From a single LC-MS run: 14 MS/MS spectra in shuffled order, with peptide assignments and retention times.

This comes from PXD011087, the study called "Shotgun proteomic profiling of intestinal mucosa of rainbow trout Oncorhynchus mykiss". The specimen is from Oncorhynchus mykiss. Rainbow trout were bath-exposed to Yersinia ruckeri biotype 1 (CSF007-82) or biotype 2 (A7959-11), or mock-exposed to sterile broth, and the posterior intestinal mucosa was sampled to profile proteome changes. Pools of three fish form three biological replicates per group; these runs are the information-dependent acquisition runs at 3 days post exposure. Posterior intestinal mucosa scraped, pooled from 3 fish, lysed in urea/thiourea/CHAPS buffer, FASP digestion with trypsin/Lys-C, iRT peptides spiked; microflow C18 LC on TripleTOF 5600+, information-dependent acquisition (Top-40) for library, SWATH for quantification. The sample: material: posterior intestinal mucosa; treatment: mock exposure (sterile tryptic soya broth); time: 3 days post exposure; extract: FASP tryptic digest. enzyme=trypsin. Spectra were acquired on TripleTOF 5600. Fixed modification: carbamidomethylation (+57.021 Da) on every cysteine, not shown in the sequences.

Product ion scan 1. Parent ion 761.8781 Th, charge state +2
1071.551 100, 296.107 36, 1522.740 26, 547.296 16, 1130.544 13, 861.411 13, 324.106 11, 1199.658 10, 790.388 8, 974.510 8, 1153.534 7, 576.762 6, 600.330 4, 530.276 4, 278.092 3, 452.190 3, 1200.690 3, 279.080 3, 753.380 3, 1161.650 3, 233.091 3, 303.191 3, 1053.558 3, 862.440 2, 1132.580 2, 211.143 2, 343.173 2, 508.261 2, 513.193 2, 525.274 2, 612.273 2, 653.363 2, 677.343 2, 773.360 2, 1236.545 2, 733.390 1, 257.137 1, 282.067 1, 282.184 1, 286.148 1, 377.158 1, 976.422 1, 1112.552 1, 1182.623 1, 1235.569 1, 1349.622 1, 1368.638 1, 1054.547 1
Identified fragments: 547.296 (y5) | 790.388 (y7 +NE) | 861.411 (y8 +A) | 974.510 (y9 +L) | 1071.551 (y10 +P) | 1199.658 (y11 +K) | 600.330 (y11²⁺) | 324.106 (b2 +CY) | 452.190 (b3 +K) | 286.148 (y3-NH3) | 530.276 (y5-NH3) | 773.360 (y7-NH3) | 1053.558 (y10-H2O) | 1054.547 (y10-NH3) | 1182.623 (y11-NH3) | 296.107 (a2) | 1522.740 (p) | 211.143 (internal PL)
Candidate: CYKPLANEPFGAR, 99%
RT (min): 42.6

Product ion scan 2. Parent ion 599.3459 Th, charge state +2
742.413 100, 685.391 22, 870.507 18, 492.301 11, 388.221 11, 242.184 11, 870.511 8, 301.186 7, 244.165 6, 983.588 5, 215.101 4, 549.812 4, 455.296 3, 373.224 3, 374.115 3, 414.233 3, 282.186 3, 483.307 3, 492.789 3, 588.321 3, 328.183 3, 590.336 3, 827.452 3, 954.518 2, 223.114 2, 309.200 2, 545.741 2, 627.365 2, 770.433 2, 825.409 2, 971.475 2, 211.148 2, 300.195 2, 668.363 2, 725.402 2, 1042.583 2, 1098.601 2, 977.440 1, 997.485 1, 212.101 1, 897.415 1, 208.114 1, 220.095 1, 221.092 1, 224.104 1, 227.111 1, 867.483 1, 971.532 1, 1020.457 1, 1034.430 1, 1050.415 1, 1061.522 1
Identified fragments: 244.165 (y2 +PK) | 301.186 (y3 +G) | 388.221 (y4 +S) | 685.391 (y7 +PSI) | 742.413 (y8 +G) | 870.507 (y9 +K) | 983.588 (y10 +I) | 492.301 (y10²⁺) | 1098.601 (y11 +D) | 549.812 (y11²⁺) | 215.101 (b2 +VD) | 328.183 (b3 +I) | 954.518 (b10) | 668.363 (y7-NH3) | 300.195 (a3) | 590.336 (p-H2O²⁺) | 242.184 (internal IK) | 414.233 (internal DIKG)
Candidate: VDIKGPSISGPK, 99%
RT (min): 35.3

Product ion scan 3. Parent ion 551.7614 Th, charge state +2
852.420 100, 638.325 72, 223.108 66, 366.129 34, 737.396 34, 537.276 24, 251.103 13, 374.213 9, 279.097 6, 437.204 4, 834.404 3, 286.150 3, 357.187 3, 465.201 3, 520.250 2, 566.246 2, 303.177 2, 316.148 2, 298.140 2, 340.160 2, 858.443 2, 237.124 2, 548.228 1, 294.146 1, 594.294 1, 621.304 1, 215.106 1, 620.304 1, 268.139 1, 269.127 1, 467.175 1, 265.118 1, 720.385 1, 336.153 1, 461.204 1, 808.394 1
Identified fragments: 303.177 (y2 +QR) | 374.213 (y3 +A) | 537.276 (y4 +Y) | 638.325 (y5 +T) | 737.396 (y6 +V) | 852.420 (y7 +D) | 251.103 (b2 +SY) | 366.129 (b3 +D) | 465.201 (b4 +V) | 566.246 (b5 +T) | 286.150 (y2-NH3) | 357.187 (y3-NH3) | 520.250 (y4-NH3) | 620.304 (y5-H2O) | 621.304 (y5-NH3) | 834.404 (y7-H2O) | 548.228 (b5-H2O) | 223.108 (a2) | 437.204 (a4) | 237.124 (internal TY-CO) | 265.118 (internal TY) | 279.097 (internal YD) | 298.140 (internal DVT-H2O) | 316.148 (internal DVT) | 336.153 (internal TYA)
Candidate: SYDVTYAQR, 99%
RT (min): 31.8

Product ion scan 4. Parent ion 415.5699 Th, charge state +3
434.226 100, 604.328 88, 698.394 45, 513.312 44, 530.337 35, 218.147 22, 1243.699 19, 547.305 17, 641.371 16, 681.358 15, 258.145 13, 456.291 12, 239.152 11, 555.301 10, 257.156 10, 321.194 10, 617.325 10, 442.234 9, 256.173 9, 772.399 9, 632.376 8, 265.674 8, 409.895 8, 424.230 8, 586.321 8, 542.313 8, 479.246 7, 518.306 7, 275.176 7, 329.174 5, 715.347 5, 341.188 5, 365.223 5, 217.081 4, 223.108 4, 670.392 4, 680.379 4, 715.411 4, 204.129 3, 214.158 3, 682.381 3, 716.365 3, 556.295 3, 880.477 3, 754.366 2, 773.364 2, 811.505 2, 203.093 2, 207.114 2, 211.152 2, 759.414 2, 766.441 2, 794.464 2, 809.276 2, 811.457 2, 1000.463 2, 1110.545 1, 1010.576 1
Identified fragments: 218.147 (y2 +AK) | 434.226 (y4 +SE) | 547.305 (y5 +L) | 604.328 (y6 +G) | 256.173 (b2 +VR) | 456.291 (b4 +VT) | 513.312 (b5 +G) | 257.156 (b5²⁺) | 641.371 (b6 +Q) | 321.194 (b6²⁺) | 698.394 (b7 +G) | 586.321 (y6-H2O) | 772.399 (y8-NH3) | 239.152 (b2-NH3) | 680.379 (b7-H2O) | 681.358 (b7-NH3) | 341.188 (b7-NH3²⁺) | 794.464 (b8-NH3) | 409.895 (p-NH3³⁺) | 217.081 (internal SE) | 258.145 (internal VTG)
Candidate: VRVTGQGLSEAK, 99%
RT (min): 24.7

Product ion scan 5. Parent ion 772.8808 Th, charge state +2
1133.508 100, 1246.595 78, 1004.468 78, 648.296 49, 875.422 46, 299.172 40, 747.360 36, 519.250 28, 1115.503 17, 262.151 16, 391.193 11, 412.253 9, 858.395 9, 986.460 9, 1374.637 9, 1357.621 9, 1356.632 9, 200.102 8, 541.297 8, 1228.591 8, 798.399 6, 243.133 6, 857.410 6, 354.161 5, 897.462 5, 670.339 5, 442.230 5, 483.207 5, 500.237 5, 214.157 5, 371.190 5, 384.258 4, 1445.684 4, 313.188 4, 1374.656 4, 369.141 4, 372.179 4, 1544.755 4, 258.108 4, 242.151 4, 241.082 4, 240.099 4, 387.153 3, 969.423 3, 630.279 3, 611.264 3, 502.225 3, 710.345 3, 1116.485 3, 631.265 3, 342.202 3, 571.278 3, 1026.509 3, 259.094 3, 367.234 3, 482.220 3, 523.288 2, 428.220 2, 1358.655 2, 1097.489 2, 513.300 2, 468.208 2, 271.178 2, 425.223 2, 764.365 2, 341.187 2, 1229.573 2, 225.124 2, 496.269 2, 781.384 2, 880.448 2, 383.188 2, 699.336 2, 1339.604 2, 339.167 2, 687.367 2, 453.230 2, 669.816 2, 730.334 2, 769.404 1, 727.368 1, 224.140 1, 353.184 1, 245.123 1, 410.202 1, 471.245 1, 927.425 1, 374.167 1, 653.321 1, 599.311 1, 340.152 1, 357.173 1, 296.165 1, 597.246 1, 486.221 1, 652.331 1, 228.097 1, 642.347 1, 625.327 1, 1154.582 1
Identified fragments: 262.151 (y2 +SR) | 391.193 (y3 +E) | 519.250 (y4 +Q) | 648.296 (y5 +E) | 747.360 (y6 +V) | 875.422 (y7 +Q) | 1004.468 (y8 +E) | 1133.508 (y9 +E) | 1246.595 (y10 +L) | 1374.656 (y11 +Q) | 1445.684 (y12 +A) | 299.172 (b3 +VAQ) | 412.253 (b4 +L) | 541.297 (b5 +E) | 670.339 (b6 +E) | 798.399 (b7 +Q) | 897.462 (b8 +V) | 1026.509 (b9 +E) | 1154.582 (b10 +Q) | 245.123 (y2-NH3) | 374.167 (y3-NH3) | 502.225 (y4-NH3) | 630.279 (y5-H2O) | 631.265 (y5-NH3) | 730.334 (y6-NH3) | 857.410 (y7-H2O) | 858.395 (y7-NH3) | 986.460 (y8-H2O) | 1115.503 (y9-H2O) | 1116.485 (y9-NH3) | 1228.591 (y10-H2O) | 1229.573 (y10-NH3) | 1356.632 (y11-H2O) | 1357.621 (y11-NH3) | 523.288 (b5-H2O) | 652.331 (b6-H2O) | 653.321 (b6-NH3) | 880.448 (b8-NH3) | 271.178 (a3) | 384.258 (a4) | 513.300 (a5) | 642.347 (a6) | 764.365 (p-NH3²⁺) | 1544.755 (p) | 200.102 (internal AQ) | 225.124 (internal LE-H2O) | 240.099 (internal EQ-H2O) | 241.082 (internal EE-H2O) | 242.151 (internal QL) | 243.133 (internal LE) | 258.108 (internal EQ) | 259.094 (internal EE) | 313.188 (internal AQL) | 353.184 (internal QLE-H2O) | 369.141 (internal EEQ-H2O) | 371.190 (internal QLE) | 372.179 (internal LEE) | 387.153 (internal EEQ) | 442.230 (internal AQLE) | 486.221 (internal EEQV) | 500.237 (internal QLEE)
Candidate: VAQLEEQVEQESR, 99%
RT (min): 39.5

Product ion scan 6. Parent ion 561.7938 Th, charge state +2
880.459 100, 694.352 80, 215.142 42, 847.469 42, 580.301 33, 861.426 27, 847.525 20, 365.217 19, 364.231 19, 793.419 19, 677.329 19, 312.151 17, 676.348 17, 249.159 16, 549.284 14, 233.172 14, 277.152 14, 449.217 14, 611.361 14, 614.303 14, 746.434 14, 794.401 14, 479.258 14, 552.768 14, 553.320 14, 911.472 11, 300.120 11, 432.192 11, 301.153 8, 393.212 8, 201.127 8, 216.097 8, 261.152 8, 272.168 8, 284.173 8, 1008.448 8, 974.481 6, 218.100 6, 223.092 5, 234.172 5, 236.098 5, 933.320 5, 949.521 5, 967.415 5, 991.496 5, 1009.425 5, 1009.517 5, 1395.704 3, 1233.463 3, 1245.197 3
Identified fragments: 365.217 (y3 +FAK) | 479.258 (y5 +GG) | 580.301 (y6 +T) | 694.352 (y7 +N) | 793.419 (y8 +V) | 880.459 (y9 +S) | 201.127 (y2-NH3) | 676.348 (y7-H2O) | 677.329 (y7-NH3) | 312.151 (b3-H2O) | 215.142 (a2) | 216.097 (internal NT)
Candidate: ELSVNTGGFAK, 99%
RT (min): 41.6

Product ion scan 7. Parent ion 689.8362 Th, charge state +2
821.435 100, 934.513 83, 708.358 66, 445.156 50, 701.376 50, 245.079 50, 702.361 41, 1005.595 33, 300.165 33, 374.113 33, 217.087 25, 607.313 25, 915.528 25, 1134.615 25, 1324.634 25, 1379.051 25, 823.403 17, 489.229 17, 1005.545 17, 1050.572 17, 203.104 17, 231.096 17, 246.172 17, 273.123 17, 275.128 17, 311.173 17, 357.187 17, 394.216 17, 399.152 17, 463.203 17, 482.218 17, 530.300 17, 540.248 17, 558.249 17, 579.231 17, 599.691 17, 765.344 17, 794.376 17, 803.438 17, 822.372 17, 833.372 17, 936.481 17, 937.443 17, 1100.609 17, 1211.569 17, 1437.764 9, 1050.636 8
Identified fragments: 607.313 (y5) | 708.358 (y6 +T) | 821.435 (y7 +L) | 934.513 (y8 +L) | 1005.545 (y9 +A) | 1134.615 (y10 +E) | 245.079 (b2 +DE) | 374.113 (b3 +E) | 445.156 (b4 +A) | 558.249 (b5 +L) | 489.229 (y4-NH3) | 803.438 (y7-H2O) | 203.104 (internal TT)
Candidate: DEEALLTTTTER, 99%
RT (min): 44.0

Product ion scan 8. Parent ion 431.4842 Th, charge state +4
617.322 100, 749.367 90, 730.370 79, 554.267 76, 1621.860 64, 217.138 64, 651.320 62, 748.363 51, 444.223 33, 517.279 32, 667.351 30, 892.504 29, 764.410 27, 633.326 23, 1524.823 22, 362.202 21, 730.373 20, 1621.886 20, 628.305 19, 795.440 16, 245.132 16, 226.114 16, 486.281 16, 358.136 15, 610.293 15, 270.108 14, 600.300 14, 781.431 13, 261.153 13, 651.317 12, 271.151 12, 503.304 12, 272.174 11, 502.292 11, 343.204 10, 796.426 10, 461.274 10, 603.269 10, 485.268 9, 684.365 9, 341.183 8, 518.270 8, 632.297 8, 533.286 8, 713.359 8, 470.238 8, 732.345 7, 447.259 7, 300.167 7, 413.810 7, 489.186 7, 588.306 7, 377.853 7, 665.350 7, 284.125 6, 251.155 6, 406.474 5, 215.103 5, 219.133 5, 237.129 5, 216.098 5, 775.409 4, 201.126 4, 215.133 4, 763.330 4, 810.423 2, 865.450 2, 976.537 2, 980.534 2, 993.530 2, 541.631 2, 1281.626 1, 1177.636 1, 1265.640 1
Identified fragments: 261.153 (y2 +NK) | 362.202 (y3 +T) | 461.274 (y4 +V) | 633.326 (y6 +GD) | 730.373 (y7 +P) | 486.281 (y9²⁺ +LK) | 1524.823 (y15) | 1621.860 (y16 +P) | 865.450 (b9) | 993.530 (b10 +K) | 713.359 (y7-NH3) | 976.537 (b10-NH3)
Candidate: TPGGRPADLKPGDVTNK, 99%
RT (min): 26.8

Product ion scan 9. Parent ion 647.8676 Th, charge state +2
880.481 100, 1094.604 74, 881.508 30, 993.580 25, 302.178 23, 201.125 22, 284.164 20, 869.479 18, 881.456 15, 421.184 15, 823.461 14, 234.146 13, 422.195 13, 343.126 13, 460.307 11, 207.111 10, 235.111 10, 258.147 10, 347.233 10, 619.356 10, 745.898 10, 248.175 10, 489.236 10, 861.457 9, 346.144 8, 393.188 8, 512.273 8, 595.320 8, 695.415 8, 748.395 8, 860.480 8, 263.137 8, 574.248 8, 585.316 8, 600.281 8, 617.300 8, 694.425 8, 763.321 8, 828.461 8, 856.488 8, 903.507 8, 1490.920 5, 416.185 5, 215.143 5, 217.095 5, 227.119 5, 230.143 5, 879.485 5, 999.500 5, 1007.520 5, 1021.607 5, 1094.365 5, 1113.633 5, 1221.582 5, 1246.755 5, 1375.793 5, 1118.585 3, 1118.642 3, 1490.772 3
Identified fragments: 234.146 (y2 +SK) | 347.233 (y3 +I) | 460.307 (y4 +L) | 694.425 (y6 +YA) | 823.461 (y7 +E) | 880.481 (y8 +G) | 993.580 (y9 +I) | 1094.604 (y10 +T) | 201.125 (b2 +TV) | 302.178 (b3 +T) | 284.164 (b3-H2O) | 235.111 (internal YA)
Candidate: TVTIGEYALISK, 99%
RT (min): 58.6

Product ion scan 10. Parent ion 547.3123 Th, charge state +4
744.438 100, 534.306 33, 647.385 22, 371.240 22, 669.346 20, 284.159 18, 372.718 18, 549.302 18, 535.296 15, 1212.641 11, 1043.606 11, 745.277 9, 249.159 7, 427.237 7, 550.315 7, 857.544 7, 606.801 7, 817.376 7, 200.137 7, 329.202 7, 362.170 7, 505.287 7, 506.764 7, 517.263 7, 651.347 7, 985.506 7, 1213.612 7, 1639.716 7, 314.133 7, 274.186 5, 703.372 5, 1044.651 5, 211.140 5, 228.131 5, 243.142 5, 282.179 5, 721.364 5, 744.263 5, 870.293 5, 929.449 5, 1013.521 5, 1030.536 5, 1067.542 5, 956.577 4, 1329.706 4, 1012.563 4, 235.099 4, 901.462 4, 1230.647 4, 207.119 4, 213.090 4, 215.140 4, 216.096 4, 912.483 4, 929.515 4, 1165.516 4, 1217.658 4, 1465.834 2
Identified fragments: 274.186 (y2 +VR) | 371.240 (y3 +P) | 534.306 (y4 +Y) | 647.385 (y5 +I) | 744.438 (y6 +P) | 372.718 (y6²⁺) | 956.577 (y8 +VL) | 1043.606 (y9 +S) | 228.131 (b2 +NL) | 669.346 (b6) | 1030.536 (b9 +PYT) | 1230.647 (b11 +IS) | 1329.706 (b12 +V) | 651.347 (b6-H2O) | 506.764 (b9-H2O²⁺) | 1212.641 (b11-H2O) | 1213.612 (b11-NH3) | 200.137 (a2) | 215.140 (internal TI) | 314.133 (internal PDT) | 362.170 (internal TPY)
Candidate: NLKPDTPYTISVLPIYPVR, 99%
RT (min): 71.8

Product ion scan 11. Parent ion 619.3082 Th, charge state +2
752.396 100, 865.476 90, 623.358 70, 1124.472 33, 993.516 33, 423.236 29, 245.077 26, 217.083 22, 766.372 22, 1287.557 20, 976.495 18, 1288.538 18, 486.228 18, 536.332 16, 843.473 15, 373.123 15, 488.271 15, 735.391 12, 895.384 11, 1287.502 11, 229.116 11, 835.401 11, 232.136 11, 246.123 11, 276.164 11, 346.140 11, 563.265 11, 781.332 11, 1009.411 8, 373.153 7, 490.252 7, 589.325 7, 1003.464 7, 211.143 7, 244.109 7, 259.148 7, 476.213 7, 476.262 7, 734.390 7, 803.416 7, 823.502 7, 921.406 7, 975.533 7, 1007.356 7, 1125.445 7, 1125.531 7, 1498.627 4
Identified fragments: 276.164 (y2 +TR) | 423.236 (y3 +F) | 623.358 (y5 +SL) | 752.396 (y6 +E) | 865.476 (y7 +L) | 245.077 (b2 +DE) | 486.228 (b4 +QL) | 734.390 (y6-H2O) | 975.533 (y8-H2O) | 976.495 (y8-NH3) | 488.271 (y8-H2O²⁺) | 217.083 (a2)
Candidate: DEQLESLFTR, 99%
RT (min): 62.0

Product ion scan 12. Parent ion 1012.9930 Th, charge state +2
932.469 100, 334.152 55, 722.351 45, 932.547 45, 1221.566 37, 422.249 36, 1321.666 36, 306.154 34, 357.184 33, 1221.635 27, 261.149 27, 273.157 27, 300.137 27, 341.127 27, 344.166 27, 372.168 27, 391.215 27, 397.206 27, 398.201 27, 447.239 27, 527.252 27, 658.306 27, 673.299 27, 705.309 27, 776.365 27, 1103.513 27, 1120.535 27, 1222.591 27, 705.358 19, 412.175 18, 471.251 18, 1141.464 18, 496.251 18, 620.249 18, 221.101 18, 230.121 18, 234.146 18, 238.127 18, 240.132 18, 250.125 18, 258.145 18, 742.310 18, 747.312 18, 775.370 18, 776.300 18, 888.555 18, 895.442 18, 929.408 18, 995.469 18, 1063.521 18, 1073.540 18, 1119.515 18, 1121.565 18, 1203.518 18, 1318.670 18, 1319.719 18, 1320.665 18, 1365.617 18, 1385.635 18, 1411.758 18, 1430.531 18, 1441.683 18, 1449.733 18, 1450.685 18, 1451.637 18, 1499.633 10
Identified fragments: 722.351 (y6) | 932.469 (y8 +PI) | 1063.521 (y9 +M) | 1120.535 (y10 +G) | 1320.665 (y12 +VT) | 1449.733 (y13 +E) | 334.152 (b2 +FW) | 447.239 (b3 +I) | 258.145 (y2-NH3) | 705.309 (y6-NH3) | 1103.513 (y10-NH3) | 397.206 (internal PIGE)
Candidate: FWIEEVTGMPIGENFQK, 99%
RT (min): 74.0

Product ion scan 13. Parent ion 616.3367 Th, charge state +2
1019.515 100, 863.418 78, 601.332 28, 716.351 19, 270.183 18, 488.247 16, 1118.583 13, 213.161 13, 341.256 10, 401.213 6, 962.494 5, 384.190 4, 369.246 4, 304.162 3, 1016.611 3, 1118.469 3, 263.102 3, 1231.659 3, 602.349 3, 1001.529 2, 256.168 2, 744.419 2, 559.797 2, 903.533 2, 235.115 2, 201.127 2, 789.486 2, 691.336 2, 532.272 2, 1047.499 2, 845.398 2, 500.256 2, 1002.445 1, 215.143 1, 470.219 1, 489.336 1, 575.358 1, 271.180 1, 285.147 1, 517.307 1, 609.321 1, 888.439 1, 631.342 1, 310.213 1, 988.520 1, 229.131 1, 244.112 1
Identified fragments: 304.162 (y2 +ER) | 401.213 (y3 +P) | 488.247 (y4 +S) | 601.332 (y5 +I) | 716.351 (y6 +D) | 863.418 (y7 +F) | 962.494 (y8 +V) | 1019.515 (y9 +G) | 1118.583 (y10 +V) | 559.797 (y10²⁺) | 213.161 (b2 +IV) | 270.183 (b3 +G) | 369.246 (b4 +V) | 631.342 (b6 +FD) | 744.419 (b7 +I) | 384.190 (y3-NH3) | 341.256 (a4) | 1231.659 (p) | 263.102 (internal FD)
Candidate: IVGVFDISPER, 99%
RT (min): 61.4

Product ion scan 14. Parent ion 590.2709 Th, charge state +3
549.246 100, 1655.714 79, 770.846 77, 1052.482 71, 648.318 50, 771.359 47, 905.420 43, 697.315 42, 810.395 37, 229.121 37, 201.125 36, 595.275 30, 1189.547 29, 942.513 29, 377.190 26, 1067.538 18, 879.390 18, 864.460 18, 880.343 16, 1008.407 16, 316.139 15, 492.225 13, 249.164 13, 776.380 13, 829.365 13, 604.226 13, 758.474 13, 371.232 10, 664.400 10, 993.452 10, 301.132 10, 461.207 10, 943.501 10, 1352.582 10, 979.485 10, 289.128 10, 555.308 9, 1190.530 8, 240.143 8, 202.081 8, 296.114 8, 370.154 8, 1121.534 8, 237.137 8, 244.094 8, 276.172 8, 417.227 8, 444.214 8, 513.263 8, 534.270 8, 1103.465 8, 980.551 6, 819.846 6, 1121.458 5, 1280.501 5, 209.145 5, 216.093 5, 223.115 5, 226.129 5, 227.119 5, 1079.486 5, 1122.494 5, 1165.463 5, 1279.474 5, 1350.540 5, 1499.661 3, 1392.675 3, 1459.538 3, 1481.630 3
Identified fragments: 377.190 (y3 +AMR) | 492.225 (y4 +D) | 549.246 (y5 +G) | 648.318 (y6 +V) | 776.380 (y7 +Q) | 905.420 (y8 +E) | 1052.482 (y9 +F) | 1189.547 (y10 +H) | 595.275 (y10²⁺) | 1352.582 (y11 +Y) | 770.846 (y13²⁺ +ST) | 1655.714 (y14 +D) | 229.121 (b2 +ID) | 289.128 (y2-NH3) | 444.214 (y8-H2O²⁺) | 819.846 (y14-NH3²⁺) | 1103.465 (b9-H2O) | 201.125 (a2) | 244.094 (internal GDA) | 301.132 (internal YH)
Candidate: IDSTYHFEQVGDAMR, 99%
RT (min): 49.2